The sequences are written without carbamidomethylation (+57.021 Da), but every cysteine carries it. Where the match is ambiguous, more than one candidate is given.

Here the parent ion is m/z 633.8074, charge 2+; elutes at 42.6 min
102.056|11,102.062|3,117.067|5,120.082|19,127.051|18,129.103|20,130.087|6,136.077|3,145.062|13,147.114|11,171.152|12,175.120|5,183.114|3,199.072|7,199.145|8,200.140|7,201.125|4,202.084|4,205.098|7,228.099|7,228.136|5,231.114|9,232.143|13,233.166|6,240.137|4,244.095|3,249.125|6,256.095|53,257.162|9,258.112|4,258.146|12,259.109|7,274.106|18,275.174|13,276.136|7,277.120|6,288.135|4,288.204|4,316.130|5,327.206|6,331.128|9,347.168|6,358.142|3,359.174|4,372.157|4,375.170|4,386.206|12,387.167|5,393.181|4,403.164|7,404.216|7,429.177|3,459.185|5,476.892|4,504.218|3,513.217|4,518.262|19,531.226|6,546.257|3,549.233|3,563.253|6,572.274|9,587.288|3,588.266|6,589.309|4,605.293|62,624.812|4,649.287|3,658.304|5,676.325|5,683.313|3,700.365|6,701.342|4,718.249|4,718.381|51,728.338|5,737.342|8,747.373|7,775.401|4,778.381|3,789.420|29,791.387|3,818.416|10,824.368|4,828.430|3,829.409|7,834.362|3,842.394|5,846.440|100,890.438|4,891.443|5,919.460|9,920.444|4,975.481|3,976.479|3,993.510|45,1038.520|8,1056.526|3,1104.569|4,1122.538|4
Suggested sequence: GSEFGALSNEQK
Posterior probability: 99%
Runners-up: none found
Modified residues: none
Explained intensity: 69%
Neutral mass: 1265.600 Da
Order not shown by the fragments: G1-S2
Explained peaks:
imm(E) 102.056
a2+ 117.067
imm(F) 120.082
b2-H2O+ 127.051
y1-H2O+ 129.103
y1-NH3+ 130.087
b2+ 145.062
y1+ 147.114
internal LS-H2O 183.114
internal LS 201.125
internal SN 202.084
internal FG 205.098
internal NE 244.095
internal EF-CO 249.125
b3-H2O+ 256.095
y2-H2O+ 257.162
internal EQ 258.112
y2-NH3+ 258.146
internal EF-H2O 259.109
b3+ 274.106
y2+ 275.174
internal FGA 276.136
internal EF 277.120
internal SNE 331.128
internal NEQ 372.157
y3-H2O+ 386.206
b4-H2O+ 403.164
y3+ 404.216
internal SNEQ 459.185
y4+ 518.262
b6-H2O+ 531.226
b6+ 549.233
y5-H2O+ 587.288
y5-NH3+ 588.266
y5+ 605.293
y6-H2O+ 700.365
y6+ 718.381
y7+ 789.420
y8-H2O+ 828.430
y8-NH3+ 829.409
y8+ 846.440
y9-NH3+ 976.479
y9+ 993.510
Looks chimeric with: VVQVSAGDSHTAALTDDGR, charge 3, m/z 633.65; its peaks: y1+ 175.120, b2+ 199.145, y2+ 232.143, b3+ 327.206, y3+ 347.168, y7+ 747.373, y9+ 919.460

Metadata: The enzyme used for digestion was trypsin. Precursors were fragmented using HCD; instrument: Orbitrap Fusion Lumos.